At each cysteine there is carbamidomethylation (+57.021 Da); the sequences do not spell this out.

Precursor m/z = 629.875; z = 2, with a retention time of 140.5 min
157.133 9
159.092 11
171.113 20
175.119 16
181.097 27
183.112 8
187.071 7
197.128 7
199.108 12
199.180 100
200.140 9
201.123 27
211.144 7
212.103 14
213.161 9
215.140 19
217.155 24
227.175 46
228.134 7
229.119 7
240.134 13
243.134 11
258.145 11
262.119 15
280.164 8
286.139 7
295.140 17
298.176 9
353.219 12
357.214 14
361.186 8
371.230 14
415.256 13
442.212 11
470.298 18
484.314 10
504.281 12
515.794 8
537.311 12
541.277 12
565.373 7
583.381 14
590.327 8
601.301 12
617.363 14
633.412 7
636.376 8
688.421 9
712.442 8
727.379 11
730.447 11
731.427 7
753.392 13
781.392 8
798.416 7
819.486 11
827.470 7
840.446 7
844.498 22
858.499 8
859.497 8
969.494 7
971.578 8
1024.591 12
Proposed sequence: IIGSLVFNPTVV
Certainty: 99%
Modifications: none | Theoretical neutral mass: 1257.7333 Da | Intensity explained: 42% | Bonds covered: 7 of 11 | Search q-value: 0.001 | Source protein: Threonine synthase (thrC1, O66864) | Protein positions: 164-175 | Precursor neutral mass: 1257.735 Da | Specificity: one end was not made by the enzyme | Order taken from the database: G3-S4, P9-T10
Ion assignments:
| m/z | ion |
|---|---|
| 199.180 | a2 |
| 217.155 | y2 |
| 227.175 | b2 |
| 240.134 | internal-IGS-18 |
| 258.145 | internal-IGS |
| 280.164 | internal-PTV-18 |
| 298.176 | internal-PTV |
| 353.219 | b4-18 |
| 357.214 | internal-GSLV |
| 361.186 | internal-VFN |
| 371.230 | b4 |
| 415.256 | y4 |
| 484.314 | b5 |
| 565.373 | b6-18 |
| 583.381 | b6 |
| 712.442 | b7-18 |
| 730.447 | b7 |
| 827.470 | b8-17 |
| 844.498 | b8 |
| 1024.591 | b10-18 |

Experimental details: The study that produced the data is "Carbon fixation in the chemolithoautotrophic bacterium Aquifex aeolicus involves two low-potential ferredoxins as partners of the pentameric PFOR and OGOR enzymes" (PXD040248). Species sampled: Aquifex aeolicus. Shotgun proteomic profiling of the chemolithoautotrophic hyperthermophile Aquifex aeolicus grown on hydrogen, thiosulfate and CO2, to check which carbon fixation enzymes (reverse TCA cycle, putative Wood-Ljungdahl-like pathway) are produced. These two runs are duplicate total-protein extracts prepared with the S-Trap method; there is no experimental contrast. The peptides result from digestion with trypsin. For these measurements the instrument was Q Exactive and fragmentation was done by HCD.